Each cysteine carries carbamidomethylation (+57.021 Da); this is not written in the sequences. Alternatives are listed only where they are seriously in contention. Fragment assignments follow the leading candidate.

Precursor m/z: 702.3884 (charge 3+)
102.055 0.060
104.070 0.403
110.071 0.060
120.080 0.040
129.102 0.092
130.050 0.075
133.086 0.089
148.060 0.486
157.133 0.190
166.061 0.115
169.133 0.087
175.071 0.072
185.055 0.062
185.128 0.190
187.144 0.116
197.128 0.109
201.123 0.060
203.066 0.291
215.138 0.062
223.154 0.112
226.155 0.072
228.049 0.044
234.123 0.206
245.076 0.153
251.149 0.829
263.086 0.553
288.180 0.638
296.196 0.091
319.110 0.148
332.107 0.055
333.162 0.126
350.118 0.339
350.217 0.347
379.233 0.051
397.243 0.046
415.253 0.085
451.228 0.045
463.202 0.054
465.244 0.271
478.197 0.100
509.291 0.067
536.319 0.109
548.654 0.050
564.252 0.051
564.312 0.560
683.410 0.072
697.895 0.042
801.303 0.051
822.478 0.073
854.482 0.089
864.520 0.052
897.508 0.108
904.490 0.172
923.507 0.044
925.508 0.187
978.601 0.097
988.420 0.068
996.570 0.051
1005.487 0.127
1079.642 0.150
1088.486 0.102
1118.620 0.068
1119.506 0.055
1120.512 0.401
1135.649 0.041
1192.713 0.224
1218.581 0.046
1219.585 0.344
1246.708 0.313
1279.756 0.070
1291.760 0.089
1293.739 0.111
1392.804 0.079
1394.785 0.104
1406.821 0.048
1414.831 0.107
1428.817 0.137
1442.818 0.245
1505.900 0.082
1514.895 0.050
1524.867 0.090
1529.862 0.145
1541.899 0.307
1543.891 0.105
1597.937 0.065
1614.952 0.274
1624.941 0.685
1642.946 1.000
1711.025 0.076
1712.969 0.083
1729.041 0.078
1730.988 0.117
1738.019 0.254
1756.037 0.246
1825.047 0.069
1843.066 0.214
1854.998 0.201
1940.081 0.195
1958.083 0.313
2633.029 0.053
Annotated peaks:
148.060 → y1
263.086 → y2
350.118 → y3
463.202 → y4
564.252 → y5
1854.998 → y17
251.149 → b2
350.217 → b3
465.244 → b4
564.312 → b5
904.490 → b8
509.291 → b9++
1118.620 → b10
1246.708 → b11
1442.818 → b13
1541.899 → b14
1642.946 → b15
1756.037 → b16
1843.066 → b17
1958.083 → b18
130.050 → y1-H2O
245.076 → y2-H2O
332.107 → y3-H2O
1524.867 → b14-NH3
1624.941 → b15-H2O
1738.019 → b16-H2O
1825.047 → b17-H2O
1940.081 → b18-H2O
223.154 → a2
536.319 → a5
1414.831 → a13
1614.952 → a15
169.133 → int(VP-CO)
175.071 → int(SD-CO)
185.055 → int(SD-H2O)
187.144 → int(LT-CO)
197.128 → int(VP)
201.123 → int(VT)
203.066 → int(SD)
215.138 → int(LT)
226.155 → int(PK)
296.196 → int(PVV)
397.243 → int(PVVT)
451.228 → int(HVDV)
683.410 → int(PKDLTK)
102.055 → imm. E
110.071 → imm. H
Sequences that fit:
* LHVDVPKDLTKPVVTISDE: 99%
Modified residues: none | Molecular formula: C94H157N23O31 | Precursor error: +0.8 ppm | Bonds covered: 14 of 18 | Protein match: Small ribosomal subunit protein uS10m (MRPS10, P82664) | Precursor neutral mass: 2104.143 Da | Stretches of unproven order: L1-H2, P6-D8, P12-V13

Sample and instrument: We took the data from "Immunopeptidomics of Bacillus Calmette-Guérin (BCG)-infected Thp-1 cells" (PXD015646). Digestion protocol: none (no protease). Analysis was carried out on Orbitrap Fusion Lumos.